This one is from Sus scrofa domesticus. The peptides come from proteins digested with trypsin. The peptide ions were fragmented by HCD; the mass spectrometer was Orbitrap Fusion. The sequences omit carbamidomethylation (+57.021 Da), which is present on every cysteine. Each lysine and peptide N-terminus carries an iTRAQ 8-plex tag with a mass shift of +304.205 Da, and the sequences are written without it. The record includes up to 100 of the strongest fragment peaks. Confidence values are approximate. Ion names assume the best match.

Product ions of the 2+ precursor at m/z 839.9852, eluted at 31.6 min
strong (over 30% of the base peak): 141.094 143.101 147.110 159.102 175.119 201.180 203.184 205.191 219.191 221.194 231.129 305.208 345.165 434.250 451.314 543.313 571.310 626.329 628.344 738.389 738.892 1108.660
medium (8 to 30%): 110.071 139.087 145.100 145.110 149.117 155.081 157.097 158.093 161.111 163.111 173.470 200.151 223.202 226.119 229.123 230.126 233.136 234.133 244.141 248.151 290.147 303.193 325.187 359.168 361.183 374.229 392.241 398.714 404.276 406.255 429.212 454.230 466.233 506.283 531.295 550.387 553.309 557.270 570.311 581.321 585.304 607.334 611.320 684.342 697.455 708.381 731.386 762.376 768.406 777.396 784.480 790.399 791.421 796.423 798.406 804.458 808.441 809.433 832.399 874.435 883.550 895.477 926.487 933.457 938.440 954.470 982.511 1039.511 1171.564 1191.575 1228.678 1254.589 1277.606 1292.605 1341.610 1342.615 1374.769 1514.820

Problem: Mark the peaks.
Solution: 110.071 (Imm-H), 305.208 (tag ion), 325.187 (int. PQV), 398.714 (b4²⁺), 406.255 (a1), 434.250 (b1), 451.314 (y1), 543.313 (a2), 550.387 (y2), 553.309 (b2-H2O), 571.310 (b2), 697.455 (y3), 784.480 (y4), 796.423 (b4), 883.550 (y5), 895.477 (b5), 982.511 (b6), 1108.660 (y7), 1228.678 (b8)

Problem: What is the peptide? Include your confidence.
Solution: EHPQVSFVK
Reliability: very high

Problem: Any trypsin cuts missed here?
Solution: No, none.

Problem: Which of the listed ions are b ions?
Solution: b1, b2, b4, b5, b6 and b8.